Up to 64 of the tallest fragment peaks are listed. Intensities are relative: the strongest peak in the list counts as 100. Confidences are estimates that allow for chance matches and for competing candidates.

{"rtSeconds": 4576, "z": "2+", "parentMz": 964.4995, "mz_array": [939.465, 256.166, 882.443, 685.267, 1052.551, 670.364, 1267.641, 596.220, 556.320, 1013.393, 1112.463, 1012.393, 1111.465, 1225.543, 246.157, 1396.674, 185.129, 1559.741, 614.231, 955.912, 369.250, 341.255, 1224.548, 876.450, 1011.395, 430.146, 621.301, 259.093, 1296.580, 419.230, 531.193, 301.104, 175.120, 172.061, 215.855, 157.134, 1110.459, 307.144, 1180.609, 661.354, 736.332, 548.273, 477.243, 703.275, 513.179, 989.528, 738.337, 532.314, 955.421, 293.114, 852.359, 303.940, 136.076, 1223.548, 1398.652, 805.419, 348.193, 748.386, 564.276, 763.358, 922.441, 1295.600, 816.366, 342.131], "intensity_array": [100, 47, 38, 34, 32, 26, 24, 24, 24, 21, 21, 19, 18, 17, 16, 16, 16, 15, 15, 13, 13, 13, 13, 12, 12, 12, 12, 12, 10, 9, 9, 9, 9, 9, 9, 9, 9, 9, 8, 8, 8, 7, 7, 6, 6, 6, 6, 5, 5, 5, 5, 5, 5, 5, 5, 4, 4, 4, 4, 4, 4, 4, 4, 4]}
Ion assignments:
ion	m/z
y9	939.465
b3	256.166
y8	882.443
y10	1052.551
y6	670.364
y12	1267.641
y5	556.320
y2	246.157
y13	1396.674
b2	185.129
y14	1559.741
b4	369.250
a4	341.255
b8	876.450
y1	175.120
a2	157.134
y11	1180.609
b6	661.354
b9	989.528
b5	532.314
internal YE	293.114
immonium Y	136.076
internal AIY	348.193
b7	748.386
y9-17	922.441
Leading candidate: ALAIYESQLGPDNPNVAR
Confidence: 99%
Competing matches: none in contention
Theoretical neutral mass: 1926.9799 Da
Intensity explained: 53%
Bond coverage: 13 of 17
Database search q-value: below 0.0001
Source protein: Kinesin light chain 4 (Klc4, Q9DBS5)
Species: Mus musculus
Measured neutral mass: 1926.984 Da
Order not fixed by the main ion series: A1-L2, P11-D12, P14-V16

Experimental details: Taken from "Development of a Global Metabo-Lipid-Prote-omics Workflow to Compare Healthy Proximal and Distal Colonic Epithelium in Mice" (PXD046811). Origin (species): Mus musculus. The sample: genotype: wild type; health: healthy. The proteins were cleaved with trypsin. The instrument in this experiment was Q Exactive HF-X; ions were fragmented by HCD.